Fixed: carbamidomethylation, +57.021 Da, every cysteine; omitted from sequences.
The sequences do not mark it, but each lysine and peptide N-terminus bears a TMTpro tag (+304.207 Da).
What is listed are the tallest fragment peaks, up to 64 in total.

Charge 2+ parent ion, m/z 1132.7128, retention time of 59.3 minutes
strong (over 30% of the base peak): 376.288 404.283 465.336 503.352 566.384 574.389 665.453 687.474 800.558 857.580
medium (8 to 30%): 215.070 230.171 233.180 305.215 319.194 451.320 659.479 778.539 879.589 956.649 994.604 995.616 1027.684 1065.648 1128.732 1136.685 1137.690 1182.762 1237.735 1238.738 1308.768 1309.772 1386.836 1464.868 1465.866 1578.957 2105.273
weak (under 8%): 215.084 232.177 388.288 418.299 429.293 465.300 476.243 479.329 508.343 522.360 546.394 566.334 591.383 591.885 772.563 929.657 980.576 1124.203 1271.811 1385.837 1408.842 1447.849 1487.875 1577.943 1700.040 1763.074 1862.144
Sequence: unidentified

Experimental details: Sampled organism(s): Homo sapiens. Experimental condition: material: cells; health: childhood B cell precursor acute lymphoblastic leukemia; extract: soluble protein after heat treatment; fraction: 56. The digesting enzyme was trypsin. Instrument = Q Exactive HF; fragmentation = HCD.